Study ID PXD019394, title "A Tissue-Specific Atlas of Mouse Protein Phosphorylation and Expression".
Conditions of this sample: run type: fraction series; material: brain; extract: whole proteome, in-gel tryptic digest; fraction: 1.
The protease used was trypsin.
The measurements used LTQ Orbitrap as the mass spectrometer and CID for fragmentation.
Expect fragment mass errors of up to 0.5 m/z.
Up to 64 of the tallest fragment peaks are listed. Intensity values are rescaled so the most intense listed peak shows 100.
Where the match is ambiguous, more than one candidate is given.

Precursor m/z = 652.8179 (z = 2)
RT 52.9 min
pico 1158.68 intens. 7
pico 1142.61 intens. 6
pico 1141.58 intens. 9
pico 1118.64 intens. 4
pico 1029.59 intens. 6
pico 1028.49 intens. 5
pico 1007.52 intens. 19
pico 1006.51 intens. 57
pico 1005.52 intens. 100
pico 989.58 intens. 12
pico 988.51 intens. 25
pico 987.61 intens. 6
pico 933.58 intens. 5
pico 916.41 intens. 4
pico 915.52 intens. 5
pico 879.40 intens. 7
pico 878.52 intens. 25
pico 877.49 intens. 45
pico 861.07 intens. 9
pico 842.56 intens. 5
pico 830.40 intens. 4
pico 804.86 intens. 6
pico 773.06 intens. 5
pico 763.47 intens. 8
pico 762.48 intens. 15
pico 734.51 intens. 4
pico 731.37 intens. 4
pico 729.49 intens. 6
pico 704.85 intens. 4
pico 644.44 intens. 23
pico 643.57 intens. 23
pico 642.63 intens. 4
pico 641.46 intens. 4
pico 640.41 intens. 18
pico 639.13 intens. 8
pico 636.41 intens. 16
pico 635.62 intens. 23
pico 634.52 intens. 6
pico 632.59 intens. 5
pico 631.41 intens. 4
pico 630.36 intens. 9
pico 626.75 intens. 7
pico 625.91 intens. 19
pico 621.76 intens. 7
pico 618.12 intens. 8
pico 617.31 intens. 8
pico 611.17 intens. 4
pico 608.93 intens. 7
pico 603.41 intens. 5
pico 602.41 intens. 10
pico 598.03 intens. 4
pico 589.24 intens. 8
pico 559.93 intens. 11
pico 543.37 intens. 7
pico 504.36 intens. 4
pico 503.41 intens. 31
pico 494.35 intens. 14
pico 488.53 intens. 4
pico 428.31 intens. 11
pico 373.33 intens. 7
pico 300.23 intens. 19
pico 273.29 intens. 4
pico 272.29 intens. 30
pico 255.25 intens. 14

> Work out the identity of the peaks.
a(2): 272.29
b(2): 300.23
y(3): 373.33
b(3): 428.31
y(8)-H2O 2+: 494.35
y(8) 2+: 503.41
b(4): 543.37
y(9) 2+: 559.93
y(5): 602.41
y(5) iso1: 603.41
y(6): 762.48
y(6) iso1: 763.47
y(7): 877.49
y(7) iso1: 878.52
b(7)-NH3: 915.52
b(7)-NH3 iso1: 916.41
y(8)-H2O: 987.61
y(8)-NH3: 988.51
y(8)-NH3 iso1: 989.58
y(8): 1005.52
y(8) iso1: 1006.51
b(8)-NH3: 1028.49
y(9): 1118.64
b(9)-NH3: 1141.58
b(9)-NH3 iso1: 1142.61
b(9): 1158.68

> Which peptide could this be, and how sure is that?
WIQDC(+57.02)NDLLK
Assignment confidence: 99%